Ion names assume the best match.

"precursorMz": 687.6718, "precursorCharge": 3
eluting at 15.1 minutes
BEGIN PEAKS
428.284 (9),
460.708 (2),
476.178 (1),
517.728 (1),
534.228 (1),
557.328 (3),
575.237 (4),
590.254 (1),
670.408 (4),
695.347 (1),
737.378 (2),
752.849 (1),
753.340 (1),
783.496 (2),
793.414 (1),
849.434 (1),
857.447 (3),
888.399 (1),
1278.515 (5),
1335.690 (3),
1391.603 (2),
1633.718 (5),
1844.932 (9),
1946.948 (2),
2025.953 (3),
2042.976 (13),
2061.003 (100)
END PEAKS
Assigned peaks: {"y4": 428.284, "b8 2+": 460.708, "b4": 476.178, "b9 2+": 517.728, "y5": 557.328, "b10 2+": 575.237, "y6": 670.408, "b13 2+": 752.849, "y7": 783.496, "y14 2+": 793.414, "y15 2+": 857.447, "b11": 1278.515, "y12": 1335.690, "b12": 1391.603, "b14": 1633.718, "y16": 1844.932, "precursor": 2061.003}
Rank 1: DTMQIHHGNDEILEPLAK, secure
Modified residues: none; Molecular formula: C88H141N25O30S; Error: -3.0 ppm; Backbone bonds with an ion: 11 of 17; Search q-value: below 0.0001; Protein match: GPI ethanolamine phosphate transferase 3 (GPI13, Q07830); Protein's organism: Saccharomyces cerevisiae; Observed mass: 2059.994 Da

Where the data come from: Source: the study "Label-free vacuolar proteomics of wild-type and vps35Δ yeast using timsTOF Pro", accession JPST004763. Species of origin: Saccharomyces cerevisiae. Recorded for this sample: strain: BY4741; material: isolated vacuoles; genotype: vps35 deletion; time: stationary phase. Proteins were cut into peptides with trypsin. Instrument: timsTOF Pro.